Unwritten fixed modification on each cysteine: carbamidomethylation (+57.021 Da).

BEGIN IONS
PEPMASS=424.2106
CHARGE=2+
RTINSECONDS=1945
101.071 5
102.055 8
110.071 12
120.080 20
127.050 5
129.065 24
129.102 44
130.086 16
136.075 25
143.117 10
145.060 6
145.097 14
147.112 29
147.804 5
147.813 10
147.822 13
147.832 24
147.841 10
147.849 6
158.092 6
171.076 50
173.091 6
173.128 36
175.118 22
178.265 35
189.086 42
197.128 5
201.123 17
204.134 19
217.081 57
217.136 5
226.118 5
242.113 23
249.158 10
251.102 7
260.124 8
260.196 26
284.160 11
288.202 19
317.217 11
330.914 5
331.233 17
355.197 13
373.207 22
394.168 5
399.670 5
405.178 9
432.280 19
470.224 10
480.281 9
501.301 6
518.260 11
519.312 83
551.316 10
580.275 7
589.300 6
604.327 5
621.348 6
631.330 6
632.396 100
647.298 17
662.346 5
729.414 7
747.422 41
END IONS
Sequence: TDLGEQGK
How sure: 0.80
Close rivals: other [0.20]
Measured neutral mass: 846.407 Da
What each peak is: 147.112: y1, 204.134: y2, 518.260: y5, 217.081: b2, 129.102: y1-H2O, 130.086: y1-NH3, 189.086: a2, 101.071: Q immonium, 102.055: E immonium
Likely interfering peptide: TDISTALK/2 at m/z 424.74, with 260.196: y2, 331.233: y3, 432.280: y4, 519.312: y5, 632.396: y6, 747.422: y7

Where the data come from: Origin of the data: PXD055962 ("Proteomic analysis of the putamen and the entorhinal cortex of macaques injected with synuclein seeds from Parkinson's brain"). Sample conditions: organism: Papio (baboon). Cleaved with trypsin. Peptides were fragmented with HCD and the spectra were recorded on Orbitrap Fusion Lumos.